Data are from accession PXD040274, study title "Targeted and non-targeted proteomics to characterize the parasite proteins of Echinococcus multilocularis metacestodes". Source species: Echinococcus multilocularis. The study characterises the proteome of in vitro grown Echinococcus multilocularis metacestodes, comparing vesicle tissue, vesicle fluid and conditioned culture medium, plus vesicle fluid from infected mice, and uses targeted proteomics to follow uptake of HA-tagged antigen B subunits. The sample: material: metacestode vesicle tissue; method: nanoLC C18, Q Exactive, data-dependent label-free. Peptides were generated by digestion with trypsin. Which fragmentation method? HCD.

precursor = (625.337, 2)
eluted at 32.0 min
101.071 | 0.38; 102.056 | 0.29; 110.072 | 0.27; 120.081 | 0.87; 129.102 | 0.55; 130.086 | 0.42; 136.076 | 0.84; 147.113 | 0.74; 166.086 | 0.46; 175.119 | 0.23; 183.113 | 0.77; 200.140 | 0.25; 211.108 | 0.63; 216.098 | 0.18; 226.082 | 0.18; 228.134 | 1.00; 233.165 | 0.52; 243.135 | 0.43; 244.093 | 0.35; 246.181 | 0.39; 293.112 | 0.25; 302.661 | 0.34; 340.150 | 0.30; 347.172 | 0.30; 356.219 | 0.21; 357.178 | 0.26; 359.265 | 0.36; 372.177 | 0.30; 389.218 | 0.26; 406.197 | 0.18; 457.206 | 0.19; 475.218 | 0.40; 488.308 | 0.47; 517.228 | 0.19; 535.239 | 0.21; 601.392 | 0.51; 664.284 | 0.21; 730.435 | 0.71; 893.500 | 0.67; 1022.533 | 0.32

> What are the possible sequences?
LNEYEIELVK
Posterior probability: 0.99

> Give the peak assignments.
102.056 immonium E, 129.102 y1-H2O, 130.086 y1-NH3, 136.076 immonium Y, 147.113 y1, 200.140 a2, 211.108 b2-NH3, 216.098 int. NE-CO, 226.082 int. NE-H2O, 228.134 b2, 243.135 int. EI, 244.093 int. NE, 246.181 y2, 293.112 int. EY, 340.150 b3-NH3, 356.219 int. IEL, 357.178 b3, 359.265 y3, 372.177 int. EIE, 406.197 int. YEI, 488.308 y4, 535.239 int. EYEI, 601.392 y5, 730.435 y6, 893.500 y7, 1022.533 y8

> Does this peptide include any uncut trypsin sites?
Zero.

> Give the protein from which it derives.
Malate dehydrogenase (EmuJ_001185000, A0A068Y0L2), residues 309 to 318.

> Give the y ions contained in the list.
y1, y2, y3, y4, y5, y6, y7 and y8.